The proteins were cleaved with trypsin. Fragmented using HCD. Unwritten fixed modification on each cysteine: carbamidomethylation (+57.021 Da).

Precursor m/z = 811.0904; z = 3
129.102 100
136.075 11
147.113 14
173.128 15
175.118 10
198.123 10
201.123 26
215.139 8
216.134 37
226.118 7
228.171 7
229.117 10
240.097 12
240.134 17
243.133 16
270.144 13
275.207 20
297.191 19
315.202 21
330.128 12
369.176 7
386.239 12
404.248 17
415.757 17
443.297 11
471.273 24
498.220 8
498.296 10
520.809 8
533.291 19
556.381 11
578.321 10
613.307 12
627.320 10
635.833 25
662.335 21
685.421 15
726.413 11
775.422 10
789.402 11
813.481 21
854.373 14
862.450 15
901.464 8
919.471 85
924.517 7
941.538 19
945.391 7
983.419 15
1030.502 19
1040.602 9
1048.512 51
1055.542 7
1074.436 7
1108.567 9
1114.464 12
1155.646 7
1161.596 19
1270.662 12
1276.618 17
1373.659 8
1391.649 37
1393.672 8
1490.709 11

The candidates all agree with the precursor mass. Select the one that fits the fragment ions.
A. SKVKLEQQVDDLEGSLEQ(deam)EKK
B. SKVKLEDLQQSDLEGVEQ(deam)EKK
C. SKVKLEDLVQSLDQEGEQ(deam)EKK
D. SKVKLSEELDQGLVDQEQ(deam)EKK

A, namely SKVKLEQQVDDLEGSLEQ(deam)EKK.

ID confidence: 0.99
Peak annotations: 129.102 [y(1)-H2O] | 147.113 [y(1)] | 173.128 [int. SL-CO] | 198.123 [b(2)-H2O] | 201.123 [int. SL] | 215.139 [int. LE-CO] | 216.134 [b(2)] | 228.171 [int. KV] | 229.117 [int. DL] | 243.133 [int. LE] | 275.207 [y(2)] | 297.191 [b(3)-H2O] | 315.202 [b(3)] | 330.128 [int. VDD] | 386.239 [y(3)-H2O] | 404.248 [y(3)] | 443.297 [b(4)] | 471.273 [b(8)²⁺] | 520.809 [b(9)²⁺] | 533.291 [y(4)] | 556.381 [b(5)] | 578.321 [b(10)²⁺] | 627.320 [b(11)-NH3²⁺] | 635.833 [b(11)²⁺] | 662.335 [y(5)] | 685.421 [b(6)] | 775.422 [y(6)] | 813.481 [b(7)] | 862.450 [y(7)] | 901.464 [y(8)-H2O] | 919.471 [y(8)] | 924.517 [b(8)-NH3] | 941.538 [b(8)] | 1030.502 [y(9)-H2O] | 1040.602 [b(9)] | 1048.512 [y(9)] | 1108.567 [y(19)²⁺] | 1161.596 [y(10)] | 1270.662 [b(11)] | 1276.618 [y(11)] | 1391.649 [y(12)] | 1490.709 [y(13)]